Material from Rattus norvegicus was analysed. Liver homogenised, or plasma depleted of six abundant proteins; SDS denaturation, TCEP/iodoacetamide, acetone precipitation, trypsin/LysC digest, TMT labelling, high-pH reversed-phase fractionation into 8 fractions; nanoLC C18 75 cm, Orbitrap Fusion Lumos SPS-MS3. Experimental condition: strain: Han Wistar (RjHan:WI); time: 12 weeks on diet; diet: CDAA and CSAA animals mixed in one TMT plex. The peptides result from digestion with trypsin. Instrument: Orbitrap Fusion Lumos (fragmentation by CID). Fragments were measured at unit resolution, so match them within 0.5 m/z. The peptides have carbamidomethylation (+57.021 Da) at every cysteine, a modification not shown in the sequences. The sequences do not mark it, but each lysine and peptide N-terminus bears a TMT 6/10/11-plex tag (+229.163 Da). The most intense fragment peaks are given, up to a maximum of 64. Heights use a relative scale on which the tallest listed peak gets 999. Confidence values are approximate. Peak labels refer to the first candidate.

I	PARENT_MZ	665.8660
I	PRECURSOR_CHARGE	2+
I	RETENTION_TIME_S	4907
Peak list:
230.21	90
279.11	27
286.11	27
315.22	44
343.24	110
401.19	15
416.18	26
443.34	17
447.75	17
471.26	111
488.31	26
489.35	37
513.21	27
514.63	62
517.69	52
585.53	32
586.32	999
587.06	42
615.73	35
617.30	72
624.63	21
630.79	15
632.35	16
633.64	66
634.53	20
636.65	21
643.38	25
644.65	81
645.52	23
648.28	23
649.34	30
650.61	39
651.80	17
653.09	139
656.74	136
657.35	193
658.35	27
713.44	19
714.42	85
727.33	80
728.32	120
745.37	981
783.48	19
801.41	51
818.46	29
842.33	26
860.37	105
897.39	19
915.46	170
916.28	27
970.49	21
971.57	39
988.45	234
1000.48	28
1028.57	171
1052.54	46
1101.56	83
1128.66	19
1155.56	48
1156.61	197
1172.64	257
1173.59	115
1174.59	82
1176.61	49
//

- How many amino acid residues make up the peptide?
  9 amino acid residues.

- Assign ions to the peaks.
  b3 at 586.32, y6 at 745.37, y8 at 988.45, b8 at 1156.61, b7 at 1028.57, b6 at 915.46, p-18^2 at 656.74, y6-17 at 728.32, b2 at 471.26, b1 at 343.24, y7 at 860.37, b4 at 714.42, y6-18 at 727.33, y5 at 617.30, b5 at 801.41, a1 at 315.22, b6 isotope at 916.28, y4-17 at 513.21, y2-17 at 286.11, y3 at 416.18, y7-18 at 842.33, y8-18 at 970.49, b5-18 at 783.48, a2 at 443.34

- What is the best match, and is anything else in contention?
  LQDQSNIQR
Assignment confidence: 0.99